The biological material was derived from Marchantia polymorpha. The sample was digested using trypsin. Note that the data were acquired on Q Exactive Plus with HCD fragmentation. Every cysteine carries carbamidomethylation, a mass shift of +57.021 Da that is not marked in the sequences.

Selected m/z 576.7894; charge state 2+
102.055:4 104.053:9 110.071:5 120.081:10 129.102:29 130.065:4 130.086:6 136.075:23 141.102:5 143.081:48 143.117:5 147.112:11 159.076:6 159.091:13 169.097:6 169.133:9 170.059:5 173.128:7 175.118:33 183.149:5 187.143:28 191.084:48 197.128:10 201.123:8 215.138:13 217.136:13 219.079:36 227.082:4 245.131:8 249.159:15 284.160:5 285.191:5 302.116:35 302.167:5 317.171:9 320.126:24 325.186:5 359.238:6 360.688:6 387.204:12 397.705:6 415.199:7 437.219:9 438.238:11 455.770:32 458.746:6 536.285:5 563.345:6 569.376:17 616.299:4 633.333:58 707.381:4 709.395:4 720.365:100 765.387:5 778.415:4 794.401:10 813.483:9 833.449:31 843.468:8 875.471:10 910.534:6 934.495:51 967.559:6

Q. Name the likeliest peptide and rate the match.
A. SMTISPVFDR
Chance of being right: 0.99

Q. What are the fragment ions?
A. 175.118 y1, 536.285 y4, 633.333 y5, 317.171 y5++, 720.365 y6, 360.688 y6++, 833.449 y7, 934.495 y8, 219.079 b2, 320.126 b3, 458.746 y8-H2O++, 302.116 b3-H2O, 415.199 b4-H2O, 191.084 a2, 169.133 PV-CO internal, 173.128 IS-CO internal, 187.143 TI-CO internal, 197.128 PV internal, 201.123 IS internal, 215.138 TI internal, 284.160 SPV internal, 302.167 TIS internal, 104.053 imm. M, 120.081 imm. F

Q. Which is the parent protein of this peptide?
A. Uncharacterized protein (Mp_4g08550, A0AAF6B7T0), residues 245 to 254 (shared; other genes: 1).

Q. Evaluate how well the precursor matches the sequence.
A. Taking 576.7895 as the calculated m/z, the error equals -0.2 ppm.